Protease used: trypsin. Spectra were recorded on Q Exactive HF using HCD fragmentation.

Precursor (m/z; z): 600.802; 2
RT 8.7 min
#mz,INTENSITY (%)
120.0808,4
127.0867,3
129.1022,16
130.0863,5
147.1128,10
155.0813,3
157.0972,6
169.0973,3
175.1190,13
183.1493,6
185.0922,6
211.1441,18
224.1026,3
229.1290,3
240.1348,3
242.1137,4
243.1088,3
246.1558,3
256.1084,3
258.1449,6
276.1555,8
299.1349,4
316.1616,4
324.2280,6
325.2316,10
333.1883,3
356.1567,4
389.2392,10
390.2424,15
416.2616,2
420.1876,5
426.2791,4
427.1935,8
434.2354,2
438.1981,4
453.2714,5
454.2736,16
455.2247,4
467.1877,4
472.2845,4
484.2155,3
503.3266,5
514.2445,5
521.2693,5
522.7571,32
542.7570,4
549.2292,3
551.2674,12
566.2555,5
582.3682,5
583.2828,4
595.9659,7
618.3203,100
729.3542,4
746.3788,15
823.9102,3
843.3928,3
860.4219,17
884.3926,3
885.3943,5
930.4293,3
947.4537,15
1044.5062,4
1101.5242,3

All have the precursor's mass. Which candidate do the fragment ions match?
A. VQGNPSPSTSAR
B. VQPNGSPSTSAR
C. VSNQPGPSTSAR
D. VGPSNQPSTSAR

Answer: D, VGPSNQPSTSAR. Ion matches (b and y): 9 for A, 9 for B, 9 for C and 16 for D.

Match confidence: 0.99
Assignments: 618.3203 y(6)+, 522.7571 y(10)++, 860.4219 y(8)+, 129.1022 a(2)+, 947.4537 y(9)+, 746.3788 y(7)+, 175.1190 y(1)+, 551.2674 y(11)++, 427.1935 internal PSNQ, 157.0972 b(2)+, 185.0922 internal PS, 514.2445 y(10)-NH3++, 521.2693 y(5)+, 566.2555 b(6)-NH3+, 316.1616 y(3)-NH3+, 299.1349 internal PSN, 583.2828 b(6)+, 455.2247 b(5)+, 356.1567 internal GPSN, 1044.5062 y(10)+, 729.3542 y(7)-NH3+, 242.1137 internal GPS, 542.7570 y(11)-NH3++, 438.1981 b(5)-NH3+, 127.0867 internal GP-CO, 333.1883 y(3)+, 246.1558 y(2)+, 1101.5242 y(11)+, 229.1290 y(2)-NH3+, 155.0813 internal GP, 843.3928 y(8)-NH3+, 224.1026 internal GPS-H2O, 243.1088 internal NQ, 930.4293 y(9)-NH3+, 434.2354 y(4)+